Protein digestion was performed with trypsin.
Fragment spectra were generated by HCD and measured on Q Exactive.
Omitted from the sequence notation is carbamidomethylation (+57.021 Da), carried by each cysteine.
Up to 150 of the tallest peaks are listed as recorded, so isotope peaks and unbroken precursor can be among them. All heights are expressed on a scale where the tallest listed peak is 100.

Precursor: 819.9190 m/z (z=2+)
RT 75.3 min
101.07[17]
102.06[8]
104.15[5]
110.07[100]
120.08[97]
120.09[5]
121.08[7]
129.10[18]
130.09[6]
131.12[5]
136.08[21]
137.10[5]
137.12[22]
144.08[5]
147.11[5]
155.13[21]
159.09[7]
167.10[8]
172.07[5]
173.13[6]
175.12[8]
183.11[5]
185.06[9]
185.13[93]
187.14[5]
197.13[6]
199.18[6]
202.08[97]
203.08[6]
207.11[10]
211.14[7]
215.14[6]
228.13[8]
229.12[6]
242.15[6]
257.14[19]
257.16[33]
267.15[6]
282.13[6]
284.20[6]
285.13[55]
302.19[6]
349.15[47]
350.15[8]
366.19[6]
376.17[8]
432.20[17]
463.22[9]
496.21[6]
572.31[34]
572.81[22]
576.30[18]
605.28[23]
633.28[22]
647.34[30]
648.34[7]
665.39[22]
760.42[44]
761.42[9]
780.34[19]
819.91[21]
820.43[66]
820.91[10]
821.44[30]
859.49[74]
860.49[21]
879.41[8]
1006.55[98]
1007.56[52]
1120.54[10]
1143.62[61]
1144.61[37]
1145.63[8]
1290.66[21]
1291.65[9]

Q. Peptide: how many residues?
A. Residues: 13.

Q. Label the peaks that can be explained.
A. 185.13 y1 +R[Label:13C(6)15N(4)], 463.22 y3 +YD, 576.30 y4 +L, 647.34 y5 +A, 760.42 y6 +L, 859.49 y7 +V, 1006.55 y8 +F, 1143.62 y9 +H, 572.31 y9^2, 202.08 b2 +SN, 349.15 b3 +F, 496.21 b4 +F, 633.28 b5 +H, 780.34 b6 +F, 879.41 b7 +V, 185.06 b2-17, 605.28 a5, 257.14 internal FH-28, 284.20 internal VLA, 285.13 internal FH, 432.20 internal FFH, 110.07 imm. H, 120.08 imm. F, 136.08 imm. Y, 121.08 imm. F+i, 203.08 b2+i, 350.15 b3+i, 572.81 y9^2+i, 648.34 y5+i, 761.42 y6+i, 860.49 y7+i, 1007.56 y8+i

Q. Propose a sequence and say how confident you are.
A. SNFFHFVLALYDR[Label:13C(6)15N(4)] (99%)

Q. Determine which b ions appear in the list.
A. b2, b3, b4, b5, b6 and b7.

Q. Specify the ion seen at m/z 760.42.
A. You are looking at y6 at m/z 760.42, which corresponds to the last 6 residues (LALYDR), charge 1+.